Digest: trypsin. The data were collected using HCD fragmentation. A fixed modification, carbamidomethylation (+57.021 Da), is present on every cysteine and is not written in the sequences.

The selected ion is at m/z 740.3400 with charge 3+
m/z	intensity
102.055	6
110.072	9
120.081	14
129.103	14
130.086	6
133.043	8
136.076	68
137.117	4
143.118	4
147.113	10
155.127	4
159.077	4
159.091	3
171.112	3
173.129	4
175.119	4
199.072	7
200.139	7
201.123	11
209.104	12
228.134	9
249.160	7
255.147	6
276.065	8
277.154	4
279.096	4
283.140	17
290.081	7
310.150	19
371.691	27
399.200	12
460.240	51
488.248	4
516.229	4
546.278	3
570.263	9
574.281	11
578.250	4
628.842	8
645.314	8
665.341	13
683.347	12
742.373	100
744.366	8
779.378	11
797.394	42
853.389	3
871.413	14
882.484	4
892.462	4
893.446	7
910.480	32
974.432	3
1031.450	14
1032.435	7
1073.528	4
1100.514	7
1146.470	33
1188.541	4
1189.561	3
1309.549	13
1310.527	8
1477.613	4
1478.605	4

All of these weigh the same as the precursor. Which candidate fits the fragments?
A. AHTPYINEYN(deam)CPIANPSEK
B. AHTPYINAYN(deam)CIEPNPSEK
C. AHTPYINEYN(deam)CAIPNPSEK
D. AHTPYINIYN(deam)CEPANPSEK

D

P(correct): 0.99
Peak identities:
imm. E	102.055
imm. H	110.072
y1-H2O	129.103
y1-NH3	130.086
imm. C(cam)	133.043
imm. Y	136.076
y1	147.113
int IN-CO	200.139
b2	209.104
int IN	228.134
int YI-CO	249.160
int N(deam)C	276.065
int YI	277.154
int YN(deam)	279.096
int PAN	283.140
int CE	290.081
b3	310.150
y7²⁺	371.691
b7²⁺	399.200
y4	460.240
int PYIN	488.248
y9²⁺	516.229
b5	570.263
y5	574.281
y6	645.314
b6-H2O	665.341
b6	683.347
y7	742.373
b7-H2O	779.378
b7	797.394
y8-H2O	853.389
y8	871.413
a8	882.484
b8-H2O	892.462
b8-NH3	893.446
b8	910.480
y9	1031.450
b9	1073.528
y10	1146.470
y11	1309.549
b12	1477.613
b12+i	1478.605